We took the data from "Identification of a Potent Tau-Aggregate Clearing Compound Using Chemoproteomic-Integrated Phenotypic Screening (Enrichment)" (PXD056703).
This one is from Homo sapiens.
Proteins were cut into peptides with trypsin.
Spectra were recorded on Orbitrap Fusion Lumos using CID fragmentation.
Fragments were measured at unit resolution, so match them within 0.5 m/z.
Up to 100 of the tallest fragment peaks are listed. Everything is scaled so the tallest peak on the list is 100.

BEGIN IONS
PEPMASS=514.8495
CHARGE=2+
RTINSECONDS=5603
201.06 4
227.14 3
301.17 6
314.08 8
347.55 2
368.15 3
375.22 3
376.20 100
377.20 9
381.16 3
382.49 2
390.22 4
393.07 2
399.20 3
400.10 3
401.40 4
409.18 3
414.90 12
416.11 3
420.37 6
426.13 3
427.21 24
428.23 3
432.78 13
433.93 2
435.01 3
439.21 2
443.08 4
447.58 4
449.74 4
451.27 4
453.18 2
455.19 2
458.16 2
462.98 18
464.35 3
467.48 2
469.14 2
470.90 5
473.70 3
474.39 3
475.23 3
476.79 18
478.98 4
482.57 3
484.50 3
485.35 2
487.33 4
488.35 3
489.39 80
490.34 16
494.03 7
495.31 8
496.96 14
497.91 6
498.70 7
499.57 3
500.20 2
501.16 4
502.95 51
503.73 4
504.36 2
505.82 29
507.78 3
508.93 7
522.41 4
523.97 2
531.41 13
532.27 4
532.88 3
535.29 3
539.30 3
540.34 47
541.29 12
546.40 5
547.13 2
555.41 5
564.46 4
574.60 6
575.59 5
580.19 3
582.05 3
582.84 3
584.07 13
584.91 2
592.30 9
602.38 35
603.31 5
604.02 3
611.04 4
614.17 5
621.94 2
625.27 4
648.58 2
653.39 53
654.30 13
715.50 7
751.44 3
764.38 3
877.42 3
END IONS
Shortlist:
1. AELLLLK(+229.16) (about even, 45%)
2. AEIILLK(+229.16) (about even, 45%)
Neutral mass: 1027.684 Da
Peak identities, assuming the first:
201.06	b2
314.08	b3
376.20	y1
377.20	y1 isotope
409.18	b4-H2O
414.90	y5^2
427.21	b4
428.23	b4 isotope
489.39	y2
490.34	y2 isotope
505.82	prec-H2O^2
540.34	b5
541.29	b5 isotope
602.38	y3
603.31	y3 isotope
653.39	b6
654.30	b6 isotope
715.50	y4